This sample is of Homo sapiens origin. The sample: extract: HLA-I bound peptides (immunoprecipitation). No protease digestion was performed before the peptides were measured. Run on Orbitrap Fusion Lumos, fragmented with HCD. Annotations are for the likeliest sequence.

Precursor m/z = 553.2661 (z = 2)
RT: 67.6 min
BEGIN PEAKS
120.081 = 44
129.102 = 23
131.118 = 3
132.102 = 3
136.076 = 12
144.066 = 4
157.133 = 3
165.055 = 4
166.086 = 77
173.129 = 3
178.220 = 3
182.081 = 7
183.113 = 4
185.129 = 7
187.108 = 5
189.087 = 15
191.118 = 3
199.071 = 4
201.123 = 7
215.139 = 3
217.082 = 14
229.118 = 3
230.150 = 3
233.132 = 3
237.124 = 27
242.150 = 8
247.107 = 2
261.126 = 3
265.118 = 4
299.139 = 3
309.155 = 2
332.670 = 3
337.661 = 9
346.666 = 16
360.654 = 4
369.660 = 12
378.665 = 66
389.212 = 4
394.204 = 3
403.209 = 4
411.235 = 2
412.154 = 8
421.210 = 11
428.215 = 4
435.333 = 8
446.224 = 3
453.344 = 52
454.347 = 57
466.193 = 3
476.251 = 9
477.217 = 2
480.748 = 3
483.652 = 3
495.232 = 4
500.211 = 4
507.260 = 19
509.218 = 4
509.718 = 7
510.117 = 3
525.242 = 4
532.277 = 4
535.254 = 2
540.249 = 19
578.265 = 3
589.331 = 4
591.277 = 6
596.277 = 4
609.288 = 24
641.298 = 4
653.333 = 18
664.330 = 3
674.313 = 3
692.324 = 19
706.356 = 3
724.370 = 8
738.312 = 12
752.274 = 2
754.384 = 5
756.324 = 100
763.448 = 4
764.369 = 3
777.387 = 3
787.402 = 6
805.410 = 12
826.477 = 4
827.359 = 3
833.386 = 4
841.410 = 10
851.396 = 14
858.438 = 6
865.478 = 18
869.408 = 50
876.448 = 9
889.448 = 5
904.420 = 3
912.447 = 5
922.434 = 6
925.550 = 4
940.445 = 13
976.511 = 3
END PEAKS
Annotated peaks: 120.081: Imm-F | 136.076: Imm-Y | 157.133: internal LA-CO | 166.086: y1 | 185.129: internal LA | 189.087: a2 | 199.071: b2-H2O | 217.082: b2 | 230.150: internal TK | 233.132: internal M[Oxidation]L-CO | 237.124: y2 | 247.107: internal TY-H2O | 261.126: internal M[Oxidation]L | 265.118: internal TY | 369.660: b6-H2O 2+ | 378.665: b6 2+ | 412.154: internal TYM[Oxidation] | 428.215: b4-H2O | 446.224: b4 | 525.242: internal TYM[Oxidation]L | 540.249: internal KTYM[Oxidation] | 591.277: b5-H2O | 609.288: b5 | 692.324: b6-CH4SO | 738.312: b6-H2O | 756.324: b6 | 805.410: b7-CH4SO | 841.410: a7 | 851.396: b7-H2O | 869.408: b7 | 876.448: b8-CH4SO | 889.448: y7 | 912.447: a8 | 922.434: b8-H2O | 940.445: b8
Candidates, best first: {"DTKTYM[Oxidation]LAF": "99%"}
Modified residues: oxidation on M6
Intensity explained: 58%
Backbone bonds with an ion: 6 of 8
Protein match: Alpha-1-acid glycoprotein 1 (ORM1, P02763)
Organism: Homo sapiens
Precursor neutral mass: 1104.518 Da